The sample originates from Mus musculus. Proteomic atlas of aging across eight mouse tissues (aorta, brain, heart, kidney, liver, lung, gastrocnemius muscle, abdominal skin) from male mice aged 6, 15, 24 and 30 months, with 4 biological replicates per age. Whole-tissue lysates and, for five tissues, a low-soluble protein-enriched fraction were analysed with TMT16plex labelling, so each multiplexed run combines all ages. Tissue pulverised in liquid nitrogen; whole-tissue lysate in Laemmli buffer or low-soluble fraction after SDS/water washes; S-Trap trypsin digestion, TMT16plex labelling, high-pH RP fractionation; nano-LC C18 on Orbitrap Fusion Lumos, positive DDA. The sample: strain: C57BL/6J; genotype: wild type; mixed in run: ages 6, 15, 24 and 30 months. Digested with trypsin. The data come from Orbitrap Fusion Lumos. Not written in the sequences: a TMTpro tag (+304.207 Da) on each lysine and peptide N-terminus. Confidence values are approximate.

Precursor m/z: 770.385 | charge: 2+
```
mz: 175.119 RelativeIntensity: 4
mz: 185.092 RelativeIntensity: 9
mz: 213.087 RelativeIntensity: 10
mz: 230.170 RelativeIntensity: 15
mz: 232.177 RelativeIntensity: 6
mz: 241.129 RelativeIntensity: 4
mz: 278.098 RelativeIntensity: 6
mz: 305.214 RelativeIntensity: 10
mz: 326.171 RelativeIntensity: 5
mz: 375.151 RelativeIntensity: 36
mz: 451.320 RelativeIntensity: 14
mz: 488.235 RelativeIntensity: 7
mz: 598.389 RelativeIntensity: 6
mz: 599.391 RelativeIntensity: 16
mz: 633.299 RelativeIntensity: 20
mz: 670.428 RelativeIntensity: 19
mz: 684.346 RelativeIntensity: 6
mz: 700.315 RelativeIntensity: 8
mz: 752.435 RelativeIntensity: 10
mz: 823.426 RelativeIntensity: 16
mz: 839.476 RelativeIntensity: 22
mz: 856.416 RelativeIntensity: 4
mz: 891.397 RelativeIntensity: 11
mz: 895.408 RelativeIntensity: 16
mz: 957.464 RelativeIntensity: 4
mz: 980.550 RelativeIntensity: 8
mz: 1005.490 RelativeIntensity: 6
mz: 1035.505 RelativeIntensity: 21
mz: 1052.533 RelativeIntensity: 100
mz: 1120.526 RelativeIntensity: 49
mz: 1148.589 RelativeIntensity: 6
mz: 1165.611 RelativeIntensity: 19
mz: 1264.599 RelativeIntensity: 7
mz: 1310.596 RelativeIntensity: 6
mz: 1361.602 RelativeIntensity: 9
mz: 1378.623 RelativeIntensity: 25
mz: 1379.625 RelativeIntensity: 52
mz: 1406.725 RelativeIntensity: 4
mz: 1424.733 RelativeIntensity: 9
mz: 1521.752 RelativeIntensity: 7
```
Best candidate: DYTRPDLPSGD
How sure: high, 99%
Bond coverage: 8 of 10
Neutral mass: 1538.755 Da
Marked peaks: 278.098 [y3], 375.151 [y4], 488.235 [y5], 700.315 [y7], 856.416 [y8], 957.464 [y9], 1120.526 [y10], 684.346 [b3], 1052.533 [b6], 1165.611 [b7], 1406.725 [b10], 823.426 [b4-NH3], 1035.505 [b6-NH3], 1148.589 [b7-NH3], 185.092 [int(PS)], 213.087 [int(PD)], 326.171 [int(PDL)], 305.214 [intact tag]